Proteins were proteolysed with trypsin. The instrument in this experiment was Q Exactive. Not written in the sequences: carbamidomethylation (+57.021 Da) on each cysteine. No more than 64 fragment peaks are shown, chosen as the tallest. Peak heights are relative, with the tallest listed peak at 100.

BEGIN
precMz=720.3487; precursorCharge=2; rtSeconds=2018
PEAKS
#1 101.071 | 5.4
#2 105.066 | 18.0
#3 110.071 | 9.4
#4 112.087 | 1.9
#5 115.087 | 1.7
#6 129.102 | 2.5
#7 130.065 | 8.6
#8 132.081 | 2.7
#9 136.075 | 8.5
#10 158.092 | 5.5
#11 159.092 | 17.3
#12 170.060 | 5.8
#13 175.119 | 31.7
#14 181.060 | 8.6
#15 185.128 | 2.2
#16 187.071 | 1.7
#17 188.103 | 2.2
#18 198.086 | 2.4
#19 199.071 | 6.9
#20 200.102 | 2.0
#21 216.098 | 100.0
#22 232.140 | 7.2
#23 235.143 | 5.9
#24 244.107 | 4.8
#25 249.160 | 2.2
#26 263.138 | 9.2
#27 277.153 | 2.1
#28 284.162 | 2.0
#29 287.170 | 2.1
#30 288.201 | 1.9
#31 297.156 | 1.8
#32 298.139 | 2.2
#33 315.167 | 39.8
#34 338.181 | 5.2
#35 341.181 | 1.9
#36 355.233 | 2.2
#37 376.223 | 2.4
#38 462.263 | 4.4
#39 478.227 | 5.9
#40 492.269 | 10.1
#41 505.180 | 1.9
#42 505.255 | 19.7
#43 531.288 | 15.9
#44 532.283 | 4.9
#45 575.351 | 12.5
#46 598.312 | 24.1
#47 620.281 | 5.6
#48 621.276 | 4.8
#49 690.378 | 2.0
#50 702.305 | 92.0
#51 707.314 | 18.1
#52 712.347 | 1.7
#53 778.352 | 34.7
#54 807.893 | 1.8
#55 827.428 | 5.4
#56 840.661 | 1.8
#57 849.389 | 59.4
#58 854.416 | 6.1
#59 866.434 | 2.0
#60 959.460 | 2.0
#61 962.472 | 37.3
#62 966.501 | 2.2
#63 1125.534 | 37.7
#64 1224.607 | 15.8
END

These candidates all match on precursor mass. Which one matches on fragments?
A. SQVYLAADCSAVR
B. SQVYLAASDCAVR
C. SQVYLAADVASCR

B.

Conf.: 99%
Marked peaks:
175.119  y1
505.255  y4
620.281  y5
707.314  y6
778.352  y7
849.389  y8
962.472  y9
1125.534  y10
1224.607  y11
216.098  b2
315.167  b3
478.227  b4
158.092  y1-NH3
198.086  b2-H2O
199.071  b2-NH3
297.156  b3-H2O
298.139  b3-NH3
188.103  a2
287.170  a3
185.128  internal LA
235.143  internal VY-CO
249.160  internal YL-CO
263.138  internal VY
277.153  internal YL
376.223  internal VYL
101.071  immonium Q
112.087  immonium R-NH3
136.075  immonium Y